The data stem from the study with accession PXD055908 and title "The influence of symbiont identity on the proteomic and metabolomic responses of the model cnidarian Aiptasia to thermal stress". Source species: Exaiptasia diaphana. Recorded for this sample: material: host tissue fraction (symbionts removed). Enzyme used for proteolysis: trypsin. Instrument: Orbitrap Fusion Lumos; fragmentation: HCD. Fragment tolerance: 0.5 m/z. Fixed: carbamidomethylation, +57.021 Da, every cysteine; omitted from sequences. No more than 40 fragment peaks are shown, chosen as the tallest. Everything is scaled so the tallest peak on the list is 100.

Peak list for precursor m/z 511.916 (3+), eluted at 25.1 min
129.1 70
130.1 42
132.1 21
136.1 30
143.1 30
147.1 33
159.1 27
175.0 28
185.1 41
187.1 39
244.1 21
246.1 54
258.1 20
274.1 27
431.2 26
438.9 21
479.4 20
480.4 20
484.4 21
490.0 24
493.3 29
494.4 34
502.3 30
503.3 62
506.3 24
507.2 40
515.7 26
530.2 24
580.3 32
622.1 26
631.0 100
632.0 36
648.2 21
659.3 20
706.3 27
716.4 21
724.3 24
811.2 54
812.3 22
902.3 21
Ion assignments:
W immonium: 159.1
y1: 175.0
a2: 246.1
b2: 274.1
y3: 431.2
y8++: 515.7
y4: 530.2
y9++: 580.3
y10++: 631.0
y5: 659.3
y11++: 724.3
y7: 902.3
Assignment: SWTEQDQEVQKR 0.99
PTMs: none
Chemical formula: C64H100N20O24
Intensity explained: 32%
Cleavages seen: 9 of 11
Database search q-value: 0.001
Species: Exaiptasia diaphana
Precursor neutral mass: 1532.726 Da
Residues the ladder does not order: D6-Q7, Q10-K11